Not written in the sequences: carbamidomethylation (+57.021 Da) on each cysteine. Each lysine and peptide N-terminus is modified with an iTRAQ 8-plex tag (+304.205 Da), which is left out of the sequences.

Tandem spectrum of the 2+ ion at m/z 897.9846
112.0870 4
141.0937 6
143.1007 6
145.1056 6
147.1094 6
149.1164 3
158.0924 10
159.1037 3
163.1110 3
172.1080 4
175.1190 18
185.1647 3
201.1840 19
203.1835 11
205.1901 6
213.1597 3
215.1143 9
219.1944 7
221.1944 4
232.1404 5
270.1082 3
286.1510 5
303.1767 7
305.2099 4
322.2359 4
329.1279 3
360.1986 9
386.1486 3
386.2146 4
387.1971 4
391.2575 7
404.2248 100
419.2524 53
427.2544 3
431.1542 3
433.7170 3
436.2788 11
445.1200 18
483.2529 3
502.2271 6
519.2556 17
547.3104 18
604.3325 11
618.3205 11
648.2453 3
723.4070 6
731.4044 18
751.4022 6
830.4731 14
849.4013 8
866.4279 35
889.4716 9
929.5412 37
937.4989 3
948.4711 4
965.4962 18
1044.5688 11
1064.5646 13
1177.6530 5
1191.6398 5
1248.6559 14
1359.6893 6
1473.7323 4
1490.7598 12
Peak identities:
ion	m/z
imm(R-NH3)	112.0870
y1-NH3	158.0924
y1	175.1190
VL-CO internal	185.1647
VL internal	213.1597
y2-NH3	215.1143
y2	232.1404
y3-NH3	286.1510
y3	303.1767
cleaved tag	305.2099
y4-H2O	386.2146
y4-NH3	387.1971
a1	391.2575
y4	404.2248
b1	419.2524
DVVL internal	427.2544
y5-NH3	502.2271
y5	519.2556
b2	547.3104
b3	604.3325
y6	618.3205
a4	723.4070
y7	731.4044
b4	751.4022
y8	830.4731
b5-NH3	849.4013
b5	866.4279
parent-NH3 2+	889.4716
y9	929.5412
a6	937.4989
b6-NH3	948.4711
b6	965.4962
y10	1044.5688
b7	1064.5646
b8	1177.6530
y11	1191.6398
y12	1248.6559
y13-NH3	1359.6893
Likeliest peptide: NQGFDVVLVDTAGR
Probability: 99%
Modifications: only the fixed ones; Chemical formula: C71[13C]7H127N22[15N]O25; Error: -1.8 ppm; Explained intensity: 76%

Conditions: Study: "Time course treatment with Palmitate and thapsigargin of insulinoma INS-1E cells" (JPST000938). The sample originates from Rattus rattus. Sample conditions: material: INS-1E insulinoma cells; strain: INS-1E. Protein cleavage by trypsin. The measurements used LTQ Orbitrap Velos as the mass spectrometer and HCD for fragmentation.